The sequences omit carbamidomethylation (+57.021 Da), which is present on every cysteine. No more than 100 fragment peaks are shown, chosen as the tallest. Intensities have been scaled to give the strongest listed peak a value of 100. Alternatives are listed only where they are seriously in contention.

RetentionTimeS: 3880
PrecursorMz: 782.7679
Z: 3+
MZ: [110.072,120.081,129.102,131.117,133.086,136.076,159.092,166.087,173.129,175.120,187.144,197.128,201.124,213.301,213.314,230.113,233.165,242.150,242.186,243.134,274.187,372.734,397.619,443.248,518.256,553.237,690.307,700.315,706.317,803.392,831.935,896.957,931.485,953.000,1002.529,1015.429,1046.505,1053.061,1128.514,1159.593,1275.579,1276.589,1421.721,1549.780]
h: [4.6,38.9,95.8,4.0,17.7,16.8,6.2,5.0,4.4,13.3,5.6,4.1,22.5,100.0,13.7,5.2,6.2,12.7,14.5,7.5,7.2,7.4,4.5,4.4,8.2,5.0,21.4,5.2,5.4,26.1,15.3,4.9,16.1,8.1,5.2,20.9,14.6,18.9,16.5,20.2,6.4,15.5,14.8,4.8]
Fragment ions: 175.12 [y1+ +R] | 274.19 [y2+ +V] | 518.26 [y4+ +DE] | 690.31 [y6+ +GD] | 803.39 [y7+ +L] | 931.49 [y8+ +K] | 1046.51 [y9+ +D] | 1159.59 [y10+ +L] | 1421.72 [y12+ +YV] | 1549.78 [y13+ +Q] | 831.94 [y14++ +L] | 953.00 [y16++ +LE] | 1002.53 [y17++ +V] | 1053.06 [y18++ +T] | 242.19 [b2+ +LK] | 443.25 [TVLE internal] | 136.08 [immonium Y]
Hits:
- LKTVLELQYVLDKLGDDEVR - 99%
Mods: none; Formula: C105H176N26O34; Theoretical neutral mass: 2345.2842 Da; Explained intensity: 34%; Bond coverage: 14 of 19; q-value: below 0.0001; From protein: Caprin-1 (CAPRIN1, Q14444); Residues: 146-165; Measured neutral mass: 2345.282 Da; Residues whose order the peaks leave open: L1-K2, L5-E6, Y9-V10, G15-D16, D17-E18

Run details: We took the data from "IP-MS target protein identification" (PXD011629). Conditions of this sample: material: SDS-PAGE gel band of immunoprecipitate; treatment: immunoprecipitation with monoclonal antibody; extract: antibody pull-down, in-gel digest. Peptides were produced with trypsin as the protease. Precursor fragmentation: HCD.